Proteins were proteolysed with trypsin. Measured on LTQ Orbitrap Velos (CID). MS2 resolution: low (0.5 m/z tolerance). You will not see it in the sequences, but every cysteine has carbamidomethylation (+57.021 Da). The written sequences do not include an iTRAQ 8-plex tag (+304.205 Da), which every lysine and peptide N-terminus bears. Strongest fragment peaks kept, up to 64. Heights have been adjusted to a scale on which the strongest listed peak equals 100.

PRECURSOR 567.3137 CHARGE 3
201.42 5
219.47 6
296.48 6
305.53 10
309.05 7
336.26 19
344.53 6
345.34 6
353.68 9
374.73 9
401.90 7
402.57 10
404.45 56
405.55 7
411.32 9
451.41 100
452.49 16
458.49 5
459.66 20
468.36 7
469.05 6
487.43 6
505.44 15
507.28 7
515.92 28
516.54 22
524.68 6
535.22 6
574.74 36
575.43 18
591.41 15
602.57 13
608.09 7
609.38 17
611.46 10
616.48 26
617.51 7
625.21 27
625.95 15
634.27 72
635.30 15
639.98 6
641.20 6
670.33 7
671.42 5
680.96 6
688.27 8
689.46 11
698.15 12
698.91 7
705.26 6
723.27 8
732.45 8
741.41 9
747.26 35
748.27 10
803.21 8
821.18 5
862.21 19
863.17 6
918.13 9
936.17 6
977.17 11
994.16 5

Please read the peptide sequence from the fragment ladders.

Precursor m/z 567.3137, charge 3+, neutral mass 1698.919 Da.

Beginning at water plus a proton (19.018), read the y ions from the C-terminus:
y1 451.41: +432.39 = K(+304.21)
y3 609.38: +157.97 = a gap consistent with A + S, or G + T
y4 723.27: +113.89 = N
From the final y ion to the whole peptide (MH+): 976.66 = a gap, not read here

b series, N-terminal end first, starting from the mass of a proton (1.007):
b1 404.45: +403.44 = V with the terminal +304.21
b2 505.44: +100.99 = T
b3 634.27: +128.83 = E
b4 747.26: +112.99 = L/I

Between the cleavages of b 747.26 and y 723.27, by the precursor mass: 230.40 = a gap consistent with D + D, or E + T, or M + V

Reading, N- to C-terminus: VTEL[gap 230.40]N[gap 157.97]K (unresolved stretches are given as masses). Mass does not tell L from I, so L stands for either.

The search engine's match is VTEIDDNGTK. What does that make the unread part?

230.40 Da is DD, whose residues add up to 230.054.
157.97 Da is GT, whose residues add up to 158.069.
The whole peptide comes to 1698.925 Da, against 1698.919 measured.

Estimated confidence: 99%
Assignments:
| m/z | ion |
|---|---|
| 451.41 | y1 |
| 609.38 | y3 |
| 723.27 | y4 |
| 404.45 | b1 |
| 505.44 | b2 |
| 634.27 | b3 |
| 747.26 | b4 |
| 574.74 | b8^2 |
| 625.21 | b9^2 |
| 535.22 | y2-17 |
| 591.41 | y3-18 |
| 616.48 | b9-18^2 or b3-18 |
| 405.55 | b1 iso1 |
| 452.49 | y1 iso1 |
| 635.30 | b3 iso1 |
| 748.27 | b4 iso1 |